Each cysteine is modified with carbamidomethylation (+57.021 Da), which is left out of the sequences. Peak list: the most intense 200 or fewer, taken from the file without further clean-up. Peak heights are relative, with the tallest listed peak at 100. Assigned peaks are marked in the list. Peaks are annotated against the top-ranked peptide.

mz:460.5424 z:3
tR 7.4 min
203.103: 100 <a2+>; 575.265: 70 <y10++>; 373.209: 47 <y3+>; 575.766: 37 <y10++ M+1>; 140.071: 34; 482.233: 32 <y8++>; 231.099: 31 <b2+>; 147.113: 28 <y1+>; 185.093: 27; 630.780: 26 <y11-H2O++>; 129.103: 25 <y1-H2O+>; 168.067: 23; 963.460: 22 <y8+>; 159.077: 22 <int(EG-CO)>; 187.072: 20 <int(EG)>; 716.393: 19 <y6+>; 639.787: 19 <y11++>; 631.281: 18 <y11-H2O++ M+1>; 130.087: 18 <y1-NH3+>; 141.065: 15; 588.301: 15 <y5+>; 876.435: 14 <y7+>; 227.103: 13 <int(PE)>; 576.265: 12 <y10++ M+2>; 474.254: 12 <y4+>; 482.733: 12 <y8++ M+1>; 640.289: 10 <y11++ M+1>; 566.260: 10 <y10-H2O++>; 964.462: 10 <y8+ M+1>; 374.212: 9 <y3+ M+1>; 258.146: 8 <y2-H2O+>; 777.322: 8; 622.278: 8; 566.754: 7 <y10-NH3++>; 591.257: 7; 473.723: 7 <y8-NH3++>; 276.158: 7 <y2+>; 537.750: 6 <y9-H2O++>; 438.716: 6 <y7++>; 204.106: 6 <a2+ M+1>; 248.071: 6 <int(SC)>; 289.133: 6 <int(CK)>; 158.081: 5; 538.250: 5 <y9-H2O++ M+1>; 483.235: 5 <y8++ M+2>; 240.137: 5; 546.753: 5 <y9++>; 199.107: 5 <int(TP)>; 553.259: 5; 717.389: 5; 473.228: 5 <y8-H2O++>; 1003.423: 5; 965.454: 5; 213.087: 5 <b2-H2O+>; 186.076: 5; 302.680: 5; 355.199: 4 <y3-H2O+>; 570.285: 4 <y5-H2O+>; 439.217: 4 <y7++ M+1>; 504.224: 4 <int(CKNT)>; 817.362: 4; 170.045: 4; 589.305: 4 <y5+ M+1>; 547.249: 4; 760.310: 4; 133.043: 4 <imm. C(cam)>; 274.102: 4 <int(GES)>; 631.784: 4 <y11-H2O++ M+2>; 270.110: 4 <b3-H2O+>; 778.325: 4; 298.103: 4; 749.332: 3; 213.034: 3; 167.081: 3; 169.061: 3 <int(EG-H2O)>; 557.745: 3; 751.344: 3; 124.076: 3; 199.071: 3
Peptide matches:
#1 TEGESCKNTPEK	near certain, 99%
Chemical formula: C54H90N16O24S
Share of listed intensity explained: 79%
Cleavages seen: 11 of 11

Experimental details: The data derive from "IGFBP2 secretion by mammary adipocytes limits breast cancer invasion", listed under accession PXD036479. The sample was sourced from Homo sapiens. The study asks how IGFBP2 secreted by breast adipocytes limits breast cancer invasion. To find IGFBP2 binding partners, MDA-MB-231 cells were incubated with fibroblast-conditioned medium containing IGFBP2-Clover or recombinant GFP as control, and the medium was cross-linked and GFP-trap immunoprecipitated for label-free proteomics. Recorded for this sample: material: conditioned medium; extract: GFP-trap immunoprecipitation after DTBP cross-linking. The protein sample was treated with trypsin for digestion. The mass spectrometer used was Q Exactive HF, with HCD as the fragmentation method.